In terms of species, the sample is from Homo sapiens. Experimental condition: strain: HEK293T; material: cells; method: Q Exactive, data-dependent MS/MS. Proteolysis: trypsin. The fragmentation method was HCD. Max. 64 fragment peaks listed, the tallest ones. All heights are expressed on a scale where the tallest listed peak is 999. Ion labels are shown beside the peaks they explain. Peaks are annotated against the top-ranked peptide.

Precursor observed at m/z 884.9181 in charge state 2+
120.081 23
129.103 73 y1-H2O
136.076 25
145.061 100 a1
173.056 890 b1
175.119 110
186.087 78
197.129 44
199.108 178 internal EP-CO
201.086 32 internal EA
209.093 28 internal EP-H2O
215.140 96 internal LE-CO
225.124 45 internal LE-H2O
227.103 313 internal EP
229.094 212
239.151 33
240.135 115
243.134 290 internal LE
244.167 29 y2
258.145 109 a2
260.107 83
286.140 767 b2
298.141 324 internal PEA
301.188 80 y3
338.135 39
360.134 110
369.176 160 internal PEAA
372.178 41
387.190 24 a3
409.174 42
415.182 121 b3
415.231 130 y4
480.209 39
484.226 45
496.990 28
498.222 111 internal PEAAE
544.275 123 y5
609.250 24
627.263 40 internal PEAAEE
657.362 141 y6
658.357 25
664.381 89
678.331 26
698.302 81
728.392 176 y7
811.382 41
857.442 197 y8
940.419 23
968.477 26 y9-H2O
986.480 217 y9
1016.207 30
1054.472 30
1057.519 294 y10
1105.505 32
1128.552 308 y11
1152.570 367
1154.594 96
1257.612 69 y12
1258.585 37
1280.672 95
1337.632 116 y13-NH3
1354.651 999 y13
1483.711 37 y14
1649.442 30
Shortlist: {"[Carbamyl]-ELEPEAAEEALENGPK": 0.99}
Formula: C74H117N19O31
Monoisotopic mass: 1767.8163 Da
Precursor error: +3.0 ppm
Cleavages seen: 14 of 15
Protein match: Golgi resident protein GCP60 (ACBD3, Q9H3P7)
Residues: 348-363
Measured neutral mass: 1767.822 Da
Order taken from the database: P15-K16